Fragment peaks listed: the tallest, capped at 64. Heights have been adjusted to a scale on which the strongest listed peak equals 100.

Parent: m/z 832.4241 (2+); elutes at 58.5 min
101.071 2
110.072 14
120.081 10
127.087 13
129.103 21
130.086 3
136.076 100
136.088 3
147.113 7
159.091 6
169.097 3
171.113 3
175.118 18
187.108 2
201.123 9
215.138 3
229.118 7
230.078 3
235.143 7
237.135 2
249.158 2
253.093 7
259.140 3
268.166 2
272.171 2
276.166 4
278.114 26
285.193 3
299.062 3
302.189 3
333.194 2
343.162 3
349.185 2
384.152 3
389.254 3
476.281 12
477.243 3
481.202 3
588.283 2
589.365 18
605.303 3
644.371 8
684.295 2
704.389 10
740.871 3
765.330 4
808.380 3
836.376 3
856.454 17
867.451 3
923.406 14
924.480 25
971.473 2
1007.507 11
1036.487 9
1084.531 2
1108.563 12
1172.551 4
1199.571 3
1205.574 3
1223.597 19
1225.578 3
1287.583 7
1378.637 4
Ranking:
1. DIVHDIDPDTGLPTR	0.90
Modifications: none
Monoisotopic mass: 1662.8213 Da
Matched intensity: 16%
Cleavages seen: 6 of 14
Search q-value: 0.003
Protein's organism: Phaeodactylum tricornutum
Precursor neutral mass: 1662.834 Da
Order not fixed by the main ion series: D1-I2, V3-I6, P8-D9, T10-P13
Ions assigned: 175.12 -> y1+, 856.45 -> y8+, 110.07 -> Imm-H, 201.12 -> a2+, 644.37 -> y6+, 229.12 -> b2+, 276.17 -> y2+, 808.38 -> b7+, 259.14 -> y2-NH3+, 971.47 -> y9+

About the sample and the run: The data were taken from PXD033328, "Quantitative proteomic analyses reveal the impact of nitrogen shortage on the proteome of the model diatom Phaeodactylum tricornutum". The material is from Phaeodactylum tricornutum. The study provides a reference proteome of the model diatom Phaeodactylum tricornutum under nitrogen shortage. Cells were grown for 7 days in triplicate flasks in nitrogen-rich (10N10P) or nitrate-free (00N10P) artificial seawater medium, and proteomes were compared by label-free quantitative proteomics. Experimental condition: strain: Pt1 CCMP2561; material: cells; time: 7 days. Peptides were produced with trypsin as the protease. These are HCD spectra acquired on Q Exactive HF.